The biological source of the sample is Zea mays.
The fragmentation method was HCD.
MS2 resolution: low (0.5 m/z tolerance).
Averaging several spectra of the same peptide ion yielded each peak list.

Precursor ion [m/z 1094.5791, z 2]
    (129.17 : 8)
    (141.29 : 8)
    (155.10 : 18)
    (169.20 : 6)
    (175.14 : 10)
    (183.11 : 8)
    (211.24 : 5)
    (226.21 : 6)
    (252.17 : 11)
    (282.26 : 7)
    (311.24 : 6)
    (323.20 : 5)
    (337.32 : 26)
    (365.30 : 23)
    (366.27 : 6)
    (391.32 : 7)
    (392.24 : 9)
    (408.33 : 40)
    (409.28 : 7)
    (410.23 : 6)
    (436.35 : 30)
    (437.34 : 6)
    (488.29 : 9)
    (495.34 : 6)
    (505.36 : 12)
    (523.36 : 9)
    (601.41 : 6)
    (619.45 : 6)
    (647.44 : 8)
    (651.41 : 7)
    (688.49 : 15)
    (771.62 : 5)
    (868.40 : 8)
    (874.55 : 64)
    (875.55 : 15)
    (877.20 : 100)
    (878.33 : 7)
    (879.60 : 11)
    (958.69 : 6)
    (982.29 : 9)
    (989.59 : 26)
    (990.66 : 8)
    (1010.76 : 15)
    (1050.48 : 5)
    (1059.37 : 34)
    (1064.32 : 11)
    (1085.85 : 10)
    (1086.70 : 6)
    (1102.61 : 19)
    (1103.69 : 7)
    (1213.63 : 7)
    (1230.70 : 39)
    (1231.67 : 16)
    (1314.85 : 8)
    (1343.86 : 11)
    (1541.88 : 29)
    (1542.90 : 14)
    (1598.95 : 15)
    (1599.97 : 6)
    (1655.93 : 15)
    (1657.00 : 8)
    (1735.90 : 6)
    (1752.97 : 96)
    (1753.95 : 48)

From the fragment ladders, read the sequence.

Neutral mass 2187.144 Da (precursor m/z 1094.5791, 2+).

Here is the y series, read from the C-terminus and starting from water plus a proton (19.018):
y1 175.14: +156.12 = R
y ion 488.29: +313.15 = a gap (residues unknown)
y ion 601.41: +113.12 = L/I
y ion 688.49: +87.08 = S
y ion 874.55: +186.06 = W
y ion 989.59: +115.04 = D
y ion 1102.61: +113.02 = L/I
y ion 1230.70: +128.09 = K/Q
y ion 1343.86: +113.16 = L/I
y ion 1541.88: +198.02 = a gap that fits P + T, or V + V (order open)
y ion 1598.95: +57.07 = G
y ion 1655.93: +56.98 = G
y ion 1752.97: +97.04 = P
Subtracting the last y ion from MH+: 435.18 = a gap (residues unknown)

b series read N-terminus first; origin at a proton (1.007):
b2 169.20: +168.19 = a gap that fits A + P (order open)
b3 226.21: +57.01 = G
b4 323.20: +96.99 = P
b5 436.35: +113.15 = L/I
b ion 647.44: +211.09 = a gap that fits N + P (order open)
b ion 958.69: +311.25 = a gap (residues unknown)
b ion 1086.70: +128.01 = K/Q
b ion 1314.85: +228.15 = a gap that fits D + L/I, or E + V, or M + P, or N + N (order open)

Partial sequence: (168.19 Da)GPLPGG(198.02 Da)L(K/Q)LDWSL(313.15 Da)R. Read L as L or I.

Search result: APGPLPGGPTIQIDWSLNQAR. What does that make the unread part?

Gap 168.19 -> AP (168.090)
Gap 198.02 -> PT (198.100)
Gap 313.15 -> NQA (313.139)
The peptide's calculated mass is 2187.144 Da.

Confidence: confident, 99%
Peak annotations: a2 at 141.29; b2 at 169.20; y1 at 175.14; b3 at 226.21; b4 at 323.20; a5 at 408.33; b5 at 436.35; b5 13C at 437.34; y4 at 488.29; a6 at 505.36; y5 at 601.41; a8 at 619.45; b8 at 647.44; y6 at 688.49; y13 2+ at 771.62; y7 at 874.55; y7 13C at 875.55; y16 2+ at 877.20; b11 at 958.69; y18 2+ at 982.29; y8 at 989.59; y8 13C at 990.66; y19 2+ at 1010.76; y20 2+ at 1059.37; prec-H2O 2+ at 1085.85; b12 at 1086.70; y9 at 1102.61; y9 13C at 1103.69; y10-NH3 at 1213.63; y10 at 1230.70; y10 13C at 1231.67; b14 at 1314.85; y11 at 1343.86; y13 at 1541.88; y13 13C at 1542.90; y14 at 1598.95; y14 13C at 1599.97; y15 at 1655.93; y15 13C at 1657.00; y16-NH3 at 1735.90; y16 at 1752.97; y16 13C at 1753.95